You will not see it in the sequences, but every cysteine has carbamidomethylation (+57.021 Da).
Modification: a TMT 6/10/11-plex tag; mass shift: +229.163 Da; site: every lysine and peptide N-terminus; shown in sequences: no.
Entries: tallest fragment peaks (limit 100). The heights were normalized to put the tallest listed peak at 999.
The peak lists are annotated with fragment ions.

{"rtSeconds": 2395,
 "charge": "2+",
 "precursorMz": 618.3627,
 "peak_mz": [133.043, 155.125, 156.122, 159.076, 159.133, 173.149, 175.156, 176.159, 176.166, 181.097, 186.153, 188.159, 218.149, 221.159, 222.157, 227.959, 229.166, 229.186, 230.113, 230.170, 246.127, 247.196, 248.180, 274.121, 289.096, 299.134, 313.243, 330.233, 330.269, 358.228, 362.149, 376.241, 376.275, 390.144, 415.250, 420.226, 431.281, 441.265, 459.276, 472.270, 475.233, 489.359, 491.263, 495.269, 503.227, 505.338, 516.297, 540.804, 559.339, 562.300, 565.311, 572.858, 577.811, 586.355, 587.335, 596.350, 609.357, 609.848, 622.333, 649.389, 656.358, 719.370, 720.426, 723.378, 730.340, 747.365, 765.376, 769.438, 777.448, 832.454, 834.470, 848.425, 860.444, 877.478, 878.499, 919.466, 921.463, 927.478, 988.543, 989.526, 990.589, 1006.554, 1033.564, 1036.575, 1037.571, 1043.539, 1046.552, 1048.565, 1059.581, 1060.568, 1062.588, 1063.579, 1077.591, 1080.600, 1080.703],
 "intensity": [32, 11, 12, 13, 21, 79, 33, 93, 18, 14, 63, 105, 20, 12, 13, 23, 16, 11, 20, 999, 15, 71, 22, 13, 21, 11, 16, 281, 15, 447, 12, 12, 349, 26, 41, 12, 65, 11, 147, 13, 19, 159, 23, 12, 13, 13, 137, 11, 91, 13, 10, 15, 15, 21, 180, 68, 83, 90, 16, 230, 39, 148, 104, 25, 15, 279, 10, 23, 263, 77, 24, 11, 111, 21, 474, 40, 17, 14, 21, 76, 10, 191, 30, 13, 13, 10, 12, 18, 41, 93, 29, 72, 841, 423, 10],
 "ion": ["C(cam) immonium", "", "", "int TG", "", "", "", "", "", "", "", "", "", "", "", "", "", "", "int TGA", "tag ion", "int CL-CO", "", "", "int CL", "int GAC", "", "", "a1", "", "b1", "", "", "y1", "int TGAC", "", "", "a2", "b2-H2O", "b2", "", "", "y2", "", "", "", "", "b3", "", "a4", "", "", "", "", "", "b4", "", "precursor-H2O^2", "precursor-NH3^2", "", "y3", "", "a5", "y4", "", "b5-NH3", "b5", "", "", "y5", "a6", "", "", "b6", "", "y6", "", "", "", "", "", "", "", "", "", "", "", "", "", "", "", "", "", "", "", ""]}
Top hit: QTGACLK (confidence 99%)
Mods: only the fixed ones
Precursor error: -0.1 ppm
Backbone bonds with an ion: 6 of 6
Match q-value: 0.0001
Protein: Laminin subunit beta-1 (LanB1, P11046)
Residues: 1008-1014
Protein's organism: Drosophila melanogaster
Measured neutral mass: 1234.711 Da

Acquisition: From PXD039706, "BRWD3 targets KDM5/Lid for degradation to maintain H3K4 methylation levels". Source species: Drosophila melanogaster. Recorded for this sample: material: embryos; time: 18-24 h after egg laying; extract: anti-HA immunoprecipitation; mixed conditions: BRWD3-HA IP and Oregon-R control IP, 3 replicates each. Digested with trypsin. Setup: Orbitrap Fusion, HCD.